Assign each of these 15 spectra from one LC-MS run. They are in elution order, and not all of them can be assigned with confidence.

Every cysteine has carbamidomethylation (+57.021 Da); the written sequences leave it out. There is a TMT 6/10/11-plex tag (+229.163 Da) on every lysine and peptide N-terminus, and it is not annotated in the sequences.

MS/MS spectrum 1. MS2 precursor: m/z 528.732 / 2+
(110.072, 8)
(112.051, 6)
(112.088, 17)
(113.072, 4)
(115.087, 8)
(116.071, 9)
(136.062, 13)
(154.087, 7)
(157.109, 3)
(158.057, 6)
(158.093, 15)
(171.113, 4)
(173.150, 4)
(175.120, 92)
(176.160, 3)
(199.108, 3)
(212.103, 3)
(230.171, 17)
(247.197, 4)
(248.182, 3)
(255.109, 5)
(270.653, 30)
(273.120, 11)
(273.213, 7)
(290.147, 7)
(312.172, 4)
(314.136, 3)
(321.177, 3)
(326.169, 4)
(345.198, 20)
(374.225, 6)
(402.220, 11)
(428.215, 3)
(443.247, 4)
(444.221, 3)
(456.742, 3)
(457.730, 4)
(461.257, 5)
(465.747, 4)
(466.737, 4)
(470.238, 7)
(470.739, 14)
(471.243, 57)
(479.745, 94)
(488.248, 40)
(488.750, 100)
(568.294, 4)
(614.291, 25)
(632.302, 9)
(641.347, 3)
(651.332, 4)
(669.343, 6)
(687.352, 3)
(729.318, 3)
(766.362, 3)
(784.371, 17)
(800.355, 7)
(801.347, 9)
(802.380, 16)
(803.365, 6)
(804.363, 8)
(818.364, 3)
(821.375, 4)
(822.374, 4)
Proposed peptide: DGS[Phospho]PTDR (fairly confident)
Modifications: phosphorylation on S3; Taxon: Mus musculus; Measured neutral mass: 1055.449 Da
Labelled peaks: {"immonium R-NH3": 112.088, "y1-H2O": 157.109, "y1-NH3": 158.093, "int PT-CO": 171.113, "y1": 175.120, "int PT": 199.108, "whole tag": 230.171, "y2-NH3": 273.120, "y2": 290.147, "int PTD": 314.136, "b1": 345.198, "a2": 374.225, "b2": 402.220, "y4-H2O": 470.238, "b3-H3PO4": 471.243, "precursor-H3PO4²⁺": 479.745, "y4": 488.248, "b4-H3PO4": 568.294, "y6-H3PO4": 614.291, "b5-H3PO4": 669.343, "b6-H3PO4": 784.371}

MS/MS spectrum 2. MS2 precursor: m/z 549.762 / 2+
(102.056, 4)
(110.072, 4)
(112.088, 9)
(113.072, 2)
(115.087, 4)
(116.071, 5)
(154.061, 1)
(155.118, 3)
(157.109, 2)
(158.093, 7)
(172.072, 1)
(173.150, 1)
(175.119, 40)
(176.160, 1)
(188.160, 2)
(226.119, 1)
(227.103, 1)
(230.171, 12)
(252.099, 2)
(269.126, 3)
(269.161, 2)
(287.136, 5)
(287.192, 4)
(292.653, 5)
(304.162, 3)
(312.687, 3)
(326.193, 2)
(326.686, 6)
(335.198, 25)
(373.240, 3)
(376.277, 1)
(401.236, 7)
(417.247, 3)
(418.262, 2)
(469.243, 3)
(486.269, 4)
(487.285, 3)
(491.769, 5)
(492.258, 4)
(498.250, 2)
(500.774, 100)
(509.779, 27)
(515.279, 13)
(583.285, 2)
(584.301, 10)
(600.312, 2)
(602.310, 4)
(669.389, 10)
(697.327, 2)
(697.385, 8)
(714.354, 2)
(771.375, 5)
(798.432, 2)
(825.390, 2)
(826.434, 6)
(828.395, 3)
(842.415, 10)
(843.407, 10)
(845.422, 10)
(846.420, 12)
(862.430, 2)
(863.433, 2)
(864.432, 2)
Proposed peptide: GNNS[Phospho]LER (fairly confident)
Modifications: phosphorylation on S4; Taxon: Mus musculus; Measured neutral mass: 1097.509 Da
Labelled peaks: {"immonium E": 102.056, "immonium R-NH3": 112.088, "y1-H2O": 157.109, "y1-NH3": 158.093, "y1": 175.119, "whole tag": 230.171, "y2-NH3": 287.136, "b1": 287.192, "y2": 304.162, "a2": 373.240, "b2": 401.236, "y3": 417.247, "y4-H3PO4": 486.269, "a3": 487.285, "b3-NH3": 498.250, "precursor-H3PO4²⁺": 500.774, "b3": 515.279, "b4-H3PO4": 584.301, "y5-H3PO4": 600.312, "b5-H3PO4": 697.385, "y6-H3PO4": 714.354, "b6-H3PO4": 826.434}

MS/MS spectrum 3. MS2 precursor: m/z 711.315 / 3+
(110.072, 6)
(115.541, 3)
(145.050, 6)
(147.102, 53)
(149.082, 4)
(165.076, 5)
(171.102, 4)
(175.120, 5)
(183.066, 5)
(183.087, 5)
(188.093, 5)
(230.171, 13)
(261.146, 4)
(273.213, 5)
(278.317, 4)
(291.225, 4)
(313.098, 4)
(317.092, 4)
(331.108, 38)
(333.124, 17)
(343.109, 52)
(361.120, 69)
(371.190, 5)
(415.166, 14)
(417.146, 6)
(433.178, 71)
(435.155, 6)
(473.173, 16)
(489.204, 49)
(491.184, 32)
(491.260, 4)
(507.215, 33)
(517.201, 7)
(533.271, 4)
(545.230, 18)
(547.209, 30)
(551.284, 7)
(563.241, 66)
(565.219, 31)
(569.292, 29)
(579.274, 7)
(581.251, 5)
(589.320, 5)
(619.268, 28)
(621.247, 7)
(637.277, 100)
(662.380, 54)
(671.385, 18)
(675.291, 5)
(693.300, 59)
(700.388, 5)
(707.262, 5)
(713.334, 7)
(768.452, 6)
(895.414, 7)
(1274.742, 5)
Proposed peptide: not identified
Measured neutral mass: 2130.923 Da

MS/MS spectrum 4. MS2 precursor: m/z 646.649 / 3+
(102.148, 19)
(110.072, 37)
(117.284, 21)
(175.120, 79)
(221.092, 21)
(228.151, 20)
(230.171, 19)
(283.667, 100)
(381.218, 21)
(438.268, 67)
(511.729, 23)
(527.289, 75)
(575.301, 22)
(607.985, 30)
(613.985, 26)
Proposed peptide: AHQVTDES[Phospho]LESTRR (doubtful) or AHQVTDESLES[Phospho]TRR (doubtful) or AHQVT[Phospho]DESLESTRR (doubtful)
Measured neutral mass: 1936.925 Da
Labelled peaks (first sequence): {"immonium H": 110.072, "y1": 175.120, "whole tag": 230.171, "b3²⁺": 283.667, "y6²⁺": 381.218, "b2": 438.268, "precursor-H3PO4³⁺": 613.985}

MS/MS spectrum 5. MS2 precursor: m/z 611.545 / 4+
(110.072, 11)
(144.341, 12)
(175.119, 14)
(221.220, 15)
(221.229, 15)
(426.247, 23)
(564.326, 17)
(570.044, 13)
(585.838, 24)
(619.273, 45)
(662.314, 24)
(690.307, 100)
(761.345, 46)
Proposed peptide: no peptide assigned
Measured neutral mass: 2442.151 Da

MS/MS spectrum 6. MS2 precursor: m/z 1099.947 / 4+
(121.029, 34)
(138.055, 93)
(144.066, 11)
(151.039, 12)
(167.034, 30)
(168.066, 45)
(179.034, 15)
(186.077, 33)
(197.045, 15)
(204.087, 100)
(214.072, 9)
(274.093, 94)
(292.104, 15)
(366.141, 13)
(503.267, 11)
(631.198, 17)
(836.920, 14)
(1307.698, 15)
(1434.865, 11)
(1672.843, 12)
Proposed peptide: no reliable match
Measured neutral mass: 4395.759 Da

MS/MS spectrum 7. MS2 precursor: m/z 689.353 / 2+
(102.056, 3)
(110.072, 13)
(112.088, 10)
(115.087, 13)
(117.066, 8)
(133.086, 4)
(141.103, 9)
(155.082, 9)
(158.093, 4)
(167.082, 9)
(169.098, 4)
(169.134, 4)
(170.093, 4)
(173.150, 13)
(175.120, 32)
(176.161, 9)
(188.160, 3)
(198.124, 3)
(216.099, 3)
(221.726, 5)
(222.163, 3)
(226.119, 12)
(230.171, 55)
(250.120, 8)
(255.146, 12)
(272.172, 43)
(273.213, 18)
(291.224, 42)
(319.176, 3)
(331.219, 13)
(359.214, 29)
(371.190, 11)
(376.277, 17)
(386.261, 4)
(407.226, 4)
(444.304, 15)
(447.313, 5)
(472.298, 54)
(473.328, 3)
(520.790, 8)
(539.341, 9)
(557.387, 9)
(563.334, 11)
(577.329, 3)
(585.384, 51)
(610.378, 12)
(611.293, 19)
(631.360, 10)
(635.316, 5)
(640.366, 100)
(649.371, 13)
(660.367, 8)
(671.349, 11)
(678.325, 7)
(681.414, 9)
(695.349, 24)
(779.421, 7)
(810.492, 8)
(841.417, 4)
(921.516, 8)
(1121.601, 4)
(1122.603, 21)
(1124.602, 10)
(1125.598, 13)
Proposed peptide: ELIPQES[Phospho]PR (leaning)
Measured neutral mass: 1376.691 Da
Labelled peaks: {"immonium E": 102.056, "immonium R-NH3": 112.088, "y1-NH3": 158.093, "y1": 175.120, "int PQ-CO": 198.124, "int PQ": 226.119, "whole tag": 230.171, "y2-NH3": 255.146, "y2": 272.172, "a1": 331.219, "b1": 359.214, "a2": 444.304, "b2": 472.298, "a3": 557.387, "b3": 585.384, "precursor-H3PO4²⁺": 640.366, "y6-H3PO4": 695.349, "b5": 810.492}

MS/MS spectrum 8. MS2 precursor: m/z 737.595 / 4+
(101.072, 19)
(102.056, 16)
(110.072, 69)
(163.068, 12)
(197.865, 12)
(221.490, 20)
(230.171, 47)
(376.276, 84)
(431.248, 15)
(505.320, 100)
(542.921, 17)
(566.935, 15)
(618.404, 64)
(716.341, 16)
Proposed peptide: SNESS[Phospho]PNHSLHNEAADDSQLEK (doubtful) or SNES[Phospho]SPNHSLHNEAADDSQLEK (doubtful)
Measured neutral mass: 2946.351 Da
Labelled peaks (first sequence): {"immonium Q": 101.072, "immonium E": 102.056, "immonium H": 110.072, "whole tag": 230.171, "y1": 376.276, "b2": 431.248, "y2": 505.320, "y3": 618.404, "b5-H3PO4": 716.341}

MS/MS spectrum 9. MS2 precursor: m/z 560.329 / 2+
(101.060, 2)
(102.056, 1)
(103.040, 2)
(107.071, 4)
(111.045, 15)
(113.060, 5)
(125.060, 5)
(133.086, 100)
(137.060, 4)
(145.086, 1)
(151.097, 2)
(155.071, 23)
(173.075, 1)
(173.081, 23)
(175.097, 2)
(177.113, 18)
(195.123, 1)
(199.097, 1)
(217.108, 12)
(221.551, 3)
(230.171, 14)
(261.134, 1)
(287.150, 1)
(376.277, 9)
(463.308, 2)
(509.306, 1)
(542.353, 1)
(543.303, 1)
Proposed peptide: AGNANSK (leaning)
Measured neutral mass: 1118.643 Da
Labelled peaks: {"whole tag": 230.171, "y1": 376.277, "y2": 463.308, "b4": 543.303}

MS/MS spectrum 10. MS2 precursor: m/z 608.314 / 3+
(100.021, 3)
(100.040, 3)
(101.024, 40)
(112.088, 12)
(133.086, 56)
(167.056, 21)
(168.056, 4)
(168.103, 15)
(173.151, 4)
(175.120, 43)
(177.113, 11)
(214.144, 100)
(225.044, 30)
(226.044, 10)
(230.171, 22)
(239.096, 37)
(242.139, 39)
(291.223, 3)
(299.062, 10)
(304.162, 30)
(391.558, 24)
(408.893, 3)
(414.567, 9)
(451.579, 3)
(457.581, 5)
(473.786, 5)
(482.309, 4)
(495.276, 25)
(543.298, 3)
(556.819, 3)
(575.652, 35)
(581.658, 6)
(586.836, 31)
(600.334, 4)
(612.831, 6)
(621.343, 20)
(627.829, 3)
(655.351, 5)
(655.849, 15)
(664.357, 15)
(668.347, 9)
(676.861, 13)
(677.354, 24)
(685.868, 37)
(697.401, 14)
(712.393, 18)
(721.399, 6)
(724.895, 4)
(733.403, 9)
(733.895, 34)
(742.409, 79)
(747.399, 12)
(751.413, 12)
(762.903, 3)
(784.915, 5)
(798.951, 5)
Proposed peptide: unknown
Measured neutral mass: 1821.920 Da

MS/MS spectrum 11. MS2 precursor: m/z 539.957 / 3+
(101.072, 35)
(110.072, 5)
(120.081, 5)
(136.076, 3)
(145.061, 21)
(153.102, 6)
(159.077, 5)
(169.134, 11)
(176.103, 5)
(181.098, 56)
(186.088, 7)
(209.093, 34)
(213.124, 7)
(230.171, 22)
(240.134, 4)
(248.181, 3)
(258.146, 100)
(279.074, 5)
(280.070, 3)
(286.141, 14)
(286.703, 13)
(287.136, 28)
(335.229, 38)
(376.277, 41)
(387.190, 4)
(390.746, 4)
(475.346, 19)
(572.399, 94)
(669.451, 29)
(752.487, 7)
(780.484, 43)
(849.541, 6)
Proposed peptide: not identified
Measured neutral mass: 1616.849 Da

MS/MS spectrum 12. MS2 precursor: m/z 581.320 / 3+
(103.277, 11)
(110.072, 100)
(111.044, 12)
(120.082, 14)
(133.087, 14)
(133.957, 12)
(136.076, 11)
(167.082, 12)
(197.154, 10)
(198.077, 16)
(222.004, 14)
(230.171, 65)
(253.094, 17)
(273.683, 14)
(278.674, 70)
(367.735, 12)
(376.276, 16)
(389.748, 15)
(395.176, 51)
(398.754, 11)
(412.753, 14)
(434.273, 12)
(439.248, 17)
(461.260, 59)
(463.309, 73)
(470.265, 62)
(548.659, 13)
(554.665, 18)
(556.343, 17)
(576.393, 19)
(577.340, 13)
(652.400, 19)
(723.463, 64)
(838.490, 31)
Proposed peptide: RTS[Phospho]IHDFLSK (leaning) or RT[Phospho]SIHDFLSK (doubtful)
Measured neutral mass: 1740.938 Da
Labelled peaks (first sequence): {"immonium H": 110.072, "immonium F": 120.082, "whole tag": 230.171, "int HD": 253.094, "b3-H3PO4²⁺": 278.674, "y1": 376.276, "b6-H3PO4²⁺": 461.260, "y2": 463.309, "precursor-H3PO4³⁺": 548.659, "b3-H3PO4": 556.343, "y3": 576.393, "y4": 723.463, "y5": 838.490}

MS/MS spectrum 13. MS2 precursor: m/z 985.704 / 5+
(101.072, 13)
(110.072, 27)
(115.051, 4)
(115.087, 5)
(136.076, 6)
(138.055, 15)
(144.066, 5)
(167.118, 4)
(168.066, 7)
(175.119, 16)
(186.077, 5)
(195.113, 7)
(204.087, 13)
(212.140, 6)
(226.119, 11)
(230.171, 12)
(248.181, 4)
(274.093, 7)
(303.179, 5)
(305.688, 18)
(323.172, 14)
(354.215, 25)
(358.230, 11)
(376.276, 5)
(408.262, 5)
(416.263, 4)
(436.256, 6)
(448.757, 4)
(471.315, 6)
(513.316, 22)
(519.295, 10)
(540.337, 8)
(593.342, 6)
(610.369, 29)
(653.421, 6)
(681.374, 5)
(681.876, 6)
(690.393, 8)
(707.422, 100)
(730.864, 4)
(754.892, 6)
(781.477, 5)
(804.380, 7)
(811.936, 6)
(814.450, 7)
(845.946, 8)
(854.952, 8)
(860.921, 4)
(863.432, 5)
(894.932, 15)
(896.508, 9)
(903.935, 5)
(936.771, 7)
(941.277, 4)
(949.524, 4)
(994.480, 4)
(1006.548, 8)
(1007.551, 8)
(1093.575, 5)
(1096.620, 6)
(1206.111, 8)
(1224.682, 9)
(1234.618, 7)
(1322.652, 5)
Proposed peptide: EMLGFSPGWFWRICWVAISPLFLLFIICSFLMS[Phospho]PPQLR (doubtful) or EMLGFSPGWFWRICWVAIS[Phospho]PLFLLFIICSFLMSPPQLR (doubtful) or EMLGFSPGWFWRICWVAISPLFLLFIICS[Phospho]FLMSPPQLR (doubtful)
Measured neutral mass: 4923.484 Da
Labelled peaks (first sequence): {"immonium Q": 101.072, "y1": 175.119, "whole tag": 230.171, "y5²⁺": 305.688, "y3": 416.263, "y4": 513.316, "y5-NH3": 593.342, "y5": 610.369, "y14-H3PO4²⁺": 845.946, "y14²⁺": 894.932, "b9": 1234.618}

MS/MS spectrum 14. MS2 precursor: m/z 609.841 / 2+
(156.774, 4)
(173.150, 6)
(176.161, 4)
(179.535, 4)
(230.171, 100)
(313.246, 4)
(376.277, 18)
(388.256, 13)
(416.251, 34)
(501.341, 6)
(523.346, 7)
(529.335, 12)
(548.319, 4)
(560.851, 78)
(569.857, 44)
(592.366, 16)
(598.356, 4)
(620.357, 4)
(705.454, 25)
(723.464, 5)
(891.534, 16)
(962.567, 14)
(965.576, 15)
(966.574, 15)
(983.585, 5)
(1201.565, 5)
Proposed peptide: unassigned
Measured neutral mass: 1217.667 Da

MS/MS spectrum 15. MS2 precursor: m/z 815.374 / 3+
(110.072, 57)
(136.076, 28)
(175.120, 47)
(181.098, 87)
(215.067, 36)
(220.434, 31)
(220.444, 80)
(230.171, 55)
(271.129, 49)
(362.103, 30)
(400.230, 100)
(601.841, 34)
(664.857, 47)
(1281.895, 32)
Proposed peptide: no peptide assigned
Measured neutral mass: 2443.100 Da

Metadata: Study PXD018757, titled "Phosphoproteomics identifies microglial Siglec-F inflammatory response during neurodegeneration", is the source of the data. Taxonomy: Mus musculus. The sample: method: TMT labelled, phosphopeptide enrichment, LC-MS/MS. Proteins were subjected to digestion with trypsin. Fragmentation was done with HCD.